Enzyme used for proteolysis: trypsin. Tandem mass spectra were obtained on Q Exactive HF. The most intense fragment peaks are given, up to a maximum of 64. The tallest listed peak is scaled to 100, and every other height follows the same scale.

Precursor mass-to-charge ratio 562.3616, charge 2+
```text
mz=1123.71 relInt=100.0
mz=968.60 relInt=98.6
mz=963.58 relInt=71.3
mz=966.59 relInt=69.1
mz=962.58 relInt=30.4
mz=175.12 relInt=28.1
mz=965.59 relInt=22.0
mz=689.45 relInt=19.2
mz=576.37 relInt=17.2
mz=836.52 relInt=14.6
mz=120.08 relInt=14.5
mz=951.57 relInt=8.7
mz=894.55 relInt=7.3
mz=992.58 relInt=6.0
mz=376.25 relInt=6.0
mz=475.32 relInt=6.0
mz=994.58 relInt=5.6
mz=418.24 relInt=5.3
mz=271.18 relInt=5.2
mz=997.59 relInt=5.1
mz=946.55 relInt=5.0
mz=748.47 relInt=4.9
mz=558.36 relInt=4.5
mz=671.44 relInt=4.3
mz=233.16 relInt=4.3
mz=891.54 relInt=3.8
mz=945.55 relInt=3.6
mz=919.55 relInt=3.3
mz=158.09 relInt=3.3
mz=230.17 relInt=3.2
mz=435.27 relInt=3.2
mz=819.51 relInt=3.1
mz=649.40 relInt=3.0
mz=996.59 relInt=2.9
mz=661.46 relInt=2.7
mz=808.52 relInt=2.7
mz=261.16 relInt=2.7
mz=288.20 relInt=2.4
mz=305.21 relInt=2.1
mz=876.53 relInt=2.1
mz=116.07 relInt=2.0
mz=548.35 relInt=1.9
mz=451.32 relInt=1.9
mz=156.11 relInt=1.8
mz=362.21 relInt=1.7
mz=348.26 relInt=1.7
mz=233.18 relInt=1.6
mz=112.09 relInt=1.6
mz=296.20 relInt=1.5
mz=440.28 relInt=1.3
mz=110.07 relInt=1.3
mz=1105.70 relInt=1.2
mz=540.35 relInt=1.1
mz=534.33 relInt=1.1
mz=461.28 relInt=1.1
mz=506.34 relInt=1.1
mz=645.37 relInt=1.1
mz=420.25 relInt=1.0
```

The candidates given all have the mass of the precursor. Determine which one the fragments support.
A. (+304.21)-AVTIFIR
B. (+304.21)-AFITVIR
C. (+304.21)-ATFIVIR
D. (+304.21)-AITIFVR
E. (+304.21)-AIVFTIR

Answer: A
Matched b and y ion counts: 11 for A, 5 for B, 5 for C, 4 for D and 5 for E.

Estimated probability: 0.99
Fragment assignments: 112.09 [immonium R-NH3] | 120.08 [immonium F] | 158.09 [y1-NH3] | 175.12 [y1] | 271.18 [y2-NH3] | 288.20 [y2] | 305.21 [cleaved tag] | 348.26 [a1] | 362.21 [int(TIF)] | 376.25 [b1] | 418.24 [y3-NH3] | 435.27 [y3] | 461.28 [int(VTIF)] | 475.32 [b2] | 548.35 [y4] | 558.36 [b3-H2O] | 576.37 [b3] | 649.40 [y5] | 661.46 [a4] | 671.44 [b4-H2O] | 689.45 [b4] | 748.47 [y6] | 808.52 [a5] | 836.52 [b5] | 1123.71 [parent]